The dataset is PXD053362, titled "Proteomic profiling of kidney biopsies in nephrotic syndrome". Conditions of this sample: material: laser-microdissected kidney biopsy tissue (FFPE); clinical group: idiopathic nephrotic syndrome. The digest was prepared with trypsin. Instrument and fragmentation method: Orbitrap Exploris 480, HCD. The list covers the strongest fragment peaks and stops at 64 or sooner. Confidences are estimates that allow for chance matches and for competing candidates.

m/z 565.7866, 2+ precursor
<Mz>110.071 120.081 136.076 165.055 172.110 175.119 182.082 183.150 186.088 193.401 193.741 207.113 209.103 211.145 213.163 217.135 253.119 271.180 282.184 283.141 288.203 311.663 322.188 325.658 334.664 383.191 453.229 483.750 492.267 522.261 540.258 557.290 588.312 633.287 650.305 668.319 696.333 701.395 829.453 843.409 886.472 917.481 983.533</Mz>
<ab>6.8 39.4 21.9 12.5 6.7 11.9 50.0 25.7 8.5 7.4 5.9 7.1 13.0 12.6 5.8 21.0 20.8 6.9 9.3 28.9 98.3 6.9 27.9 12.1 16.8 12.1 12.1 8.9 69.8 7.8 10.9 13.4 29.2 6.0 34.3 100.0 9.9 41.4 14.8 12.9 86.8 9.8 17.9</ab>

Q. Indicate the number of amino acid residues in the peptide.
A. The peptide is 10 residues long.

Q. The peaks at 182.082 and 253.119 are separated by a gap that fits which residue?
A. The spacing comes out at 71.037. That corresponds to alanine (A), residue mass 71.037.

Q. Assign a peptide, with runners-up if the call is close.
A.
1) AHLMSQPLAY (confidence 0.99)

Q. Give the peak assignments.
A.
110.071,immonium H
136.076,immonium Y
182.082,y_1
209.103,b_2
253.119,y_2
282.184,internal-PLA
322.188,b_3
325.658,b_6-18^2
334.664,b_6^2
383.191,b_7^2
453.229,b_4
540.258,b_5
650.305,b_6-18
668.319,b_6

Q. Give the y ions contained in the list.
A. y1 and y2.

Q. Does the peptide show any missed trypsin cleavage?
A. Zero missed sites.

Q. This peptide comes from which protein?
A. Betaine--homocysteine S-methyltransferase 1 (BHMT, Q93088), residues 242 to 251.